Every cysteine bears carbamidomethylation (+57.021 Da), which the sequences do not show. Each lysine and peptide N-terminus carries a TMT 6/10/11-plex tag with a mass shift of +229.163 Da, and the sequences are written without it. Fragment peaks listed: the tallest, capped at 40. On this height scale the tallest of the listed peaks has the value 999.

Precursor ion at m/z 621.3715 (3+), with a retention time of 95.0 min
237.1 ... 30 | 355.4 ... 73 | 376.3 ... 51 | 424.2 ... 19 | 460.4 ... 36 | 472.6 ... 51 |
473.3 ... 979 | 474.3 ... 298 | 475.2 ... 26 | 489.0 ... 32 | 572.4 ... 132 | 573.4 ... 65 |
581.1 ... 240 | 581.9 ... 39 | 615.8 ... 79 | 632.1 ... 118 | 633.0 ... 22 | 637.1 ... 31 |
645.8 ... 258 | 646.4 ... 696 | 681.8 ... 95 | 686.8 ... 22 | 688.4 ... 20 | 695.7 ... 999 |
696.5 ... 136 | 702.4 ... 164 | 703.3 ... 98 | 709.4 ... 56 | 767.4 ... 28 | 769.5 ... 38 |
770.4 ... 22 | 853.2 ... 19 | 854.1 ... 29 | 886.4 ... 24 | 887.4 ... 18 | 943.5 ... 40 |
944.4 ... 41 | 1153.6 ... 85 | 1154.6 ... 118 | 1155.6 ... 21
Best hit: VMIEPSGPIHVPK
Match confidence: very high
Also possible: none in contention
Mods: only the fixed ones
Formula: C80[13C]8H146N18[15N]2O21S
Theoretical neutral mass: 1861.0901 Da
Mass error: +1.4 ppm
Cleavages seen: 9 of 12
Source protein: Nephronectin (NPNT, Q6UXI9)
Protein positions: 259-271
Organism: Homo sapiens
Measured neutral mass: 1861.093 Da
Explained peaks:
376.3 → y1
473.3 → y2
474.3 → y2 M+1
489.0 → y7^2
572.4 → y3
573.4 → b3
581.1 → y9^2
645.8 → b10^2 or y10^2
695.7 → b11^2
702.4 → b4
703.3 → b4 M+1
709.4 → y4
767.4 → y12^2
886.4 → b6
943.5 → b7
1153.6 → b9

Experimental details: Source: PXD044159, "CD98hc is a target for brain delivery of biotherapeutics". The material is from Homo sapiens. enzyme=trypsin. The fragmentation method was CID, and the measurements were made on Orbitrap Fusion. Fragment masses are of low resolution, good to about 0.5 m/z.